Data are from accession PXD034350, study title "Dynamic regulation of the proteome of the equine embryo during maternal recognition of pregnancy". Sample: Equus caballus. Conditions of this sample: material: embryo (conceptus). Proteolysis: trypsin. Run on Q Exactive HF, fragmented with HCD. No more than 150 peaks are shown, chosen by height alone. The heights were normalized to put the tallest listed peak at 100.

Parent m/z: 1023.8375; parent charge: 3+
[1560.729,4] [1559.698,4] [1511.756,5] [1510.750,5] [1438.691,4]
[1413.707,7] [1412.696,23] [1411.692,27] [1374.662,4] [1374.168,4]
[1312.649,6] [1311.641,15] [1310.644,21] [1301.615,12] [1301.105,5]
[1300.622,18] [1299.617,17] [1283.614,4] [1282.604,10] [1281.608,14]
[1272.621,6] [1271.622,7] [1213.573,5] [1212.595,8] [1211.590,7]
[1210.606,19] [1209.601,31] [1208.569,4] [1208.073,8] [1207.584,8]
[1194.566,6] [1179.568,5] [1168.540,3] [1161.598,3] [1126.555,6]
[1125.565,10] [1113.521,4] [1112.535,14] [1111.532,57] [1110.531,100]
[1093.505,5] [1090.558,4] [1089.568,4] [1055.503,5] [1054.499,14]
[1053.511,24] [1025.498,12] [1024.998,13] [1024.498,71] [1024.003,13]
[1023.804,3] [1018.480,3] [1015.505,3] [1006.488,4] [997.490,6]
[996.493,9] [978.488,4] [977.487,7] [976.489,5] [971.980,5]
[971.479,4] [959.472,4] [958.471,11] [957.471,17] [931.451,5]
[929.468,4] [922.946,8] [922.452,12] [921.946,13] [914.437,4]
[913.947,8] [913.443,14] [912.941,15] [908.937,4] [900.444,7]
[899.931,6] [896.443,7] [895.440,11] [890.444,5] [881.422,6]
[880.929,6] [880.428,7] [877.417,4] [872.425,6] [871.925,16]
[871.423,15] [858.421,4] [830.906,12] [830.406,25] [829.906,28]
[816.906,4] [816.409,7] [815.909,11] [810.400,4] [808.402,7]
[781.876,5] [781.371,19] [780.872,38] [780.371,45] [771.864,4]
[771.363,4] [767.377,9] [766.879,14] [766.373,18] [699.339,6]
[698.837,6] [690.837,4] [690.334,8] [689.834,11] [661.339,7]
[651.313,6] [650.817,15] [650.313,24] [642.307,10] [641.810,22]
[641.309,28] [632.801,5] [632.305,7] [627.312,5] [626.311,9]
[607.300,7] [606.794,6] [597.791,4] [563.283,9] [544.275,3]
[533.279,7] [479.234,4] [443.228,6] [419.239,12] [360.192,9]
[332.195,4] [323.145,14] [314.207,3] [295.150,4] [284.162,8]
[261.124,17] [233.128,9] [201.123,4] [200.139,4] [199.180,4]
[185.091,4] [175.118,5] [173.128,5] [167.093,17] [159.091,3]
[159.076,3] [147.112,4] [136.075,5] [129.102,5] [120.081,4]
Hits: {"H[Carbamidomethyl]QFRPSFPASSPYVTTVGGTSFQNPFR": 0.45, "[Carbamidomethyl]-HQFRPSFPASSPYVTTVGGTSFQNPFR": 0.30, "none of these": 0.25}
The fragments leave the site open.
Precursor neutral mass: 3068.491 Da
What each peak is, taking the likeliest candidate: y1+ = 175.118 | y3+ = 419.239 | y4+ = 533.279 | y5+ = 661.339 | y6+ = 808.402 | y7+ = 895.440 | y8+ = 996.493 | y9+ = 1053.511 | y10+ = 1110.531 | y11+ = 1209.601 | y12+ = 1310.644 | y13+ = 1411.692 | y14+ = 1510.750 | y17++ = 929.468 | y25++ = 1374.168 | b2+ = 323.145 | b4+ = 626.311 | b6+ = 810.400 | b7+ = 957.471 | b7++ = 479.234 | b9+ = 1125.565 | b9++ = 563.283 | b10+ = 1212.595 | b10++ = 606.794 | b11+ = 1299.617 | b11++ = 650.313 | b12++ = 698.837 | b13++ = 780.371 | b14++ = 829.906 | b15++ = 880.428 | y7-H2O+ = 877.417 | y10-NH3+ = 1093.505 | y23-H2O++ = 1213.573 | b10-H2O+ = 1194.566 | b10-H2O++ = 597.791 | b11-H2O+ = 1281.608 | b11-H2O++ = 641.309 | b12-H2O++ = 689.834 | b13-H2O++ = 771.363 | b15-H2O++ = 871.423 | b16-H2O++ = 921.946 | b17-H2O++ = 971.479 | a1+ = 167.093 | a2+ = 295.150 | a11+ = 1271.622 | AS internal = 159.076 | VT-CO internal = 173.128 | PS internal = 185.091 | VT internal = 201.123 | PY-CO internal = 233.128 | PY internal = 261.124 | PYV internal = 360.192 | imm(F) = 120.081 | imm(Y) = 136.075 | b10++ 13C = 607.300 | b4+ 13C = 627.312 | b11-H2O++ 13C = 641.810 | b11-H2O++ 13C2 = 642.307 | b11++ 13C = 650.817 | b11++ 13C2 = 651.313 | b12-H2O++ 13C = 690.334 | b12-H2O++ 13C2 = 690.837 | b12++ 13C = 699.339 | b13-H2O++ 13C = 771.864 | b13++ 13C = 780.872 | b13++ 13C2 = 781.371 | b13++ 13C3 = 781.876 | b14++ 13C = 830.406 | b14++ 13C2 = 830.906 | b15-H2O++ 13C = 871.925 | b15-H2O++ 13C2 = 872.425 | b15++ 13C = 880.929 | b15++ 13C2 = 881.422 | y7+ 13C = 896.443 | b16-H2O++ 13C = 922.452 | b16-H2O++ 13C2 = 922.946 | b7+ 13C = 958.471 | b7+ 13C2 = 959.472 | b17-H2O++ 13C = 971.980 | y8+ 13C = 997.490 | y10+ 13C = 1111.532 | y10+ 13C2 = 1112.535 | y11+ 13C = 1210.606 | a11+ 13C = 1272.621 | b11-H2O+ 13C = 1282.604 | b11-H2O+ 13C2 = 1283.614 | b11+ 13C = 1300.622 | b11+ 13C2 = 1301.615 | y12+ 13C = 1311.641 | y12+ 13C2 = 1312.649 | y25++ 13C = 1374.662 | y13+ 13C = 1412.696 | y13+ 13C2 = 1413.707 | y14+ 13C = 1511.756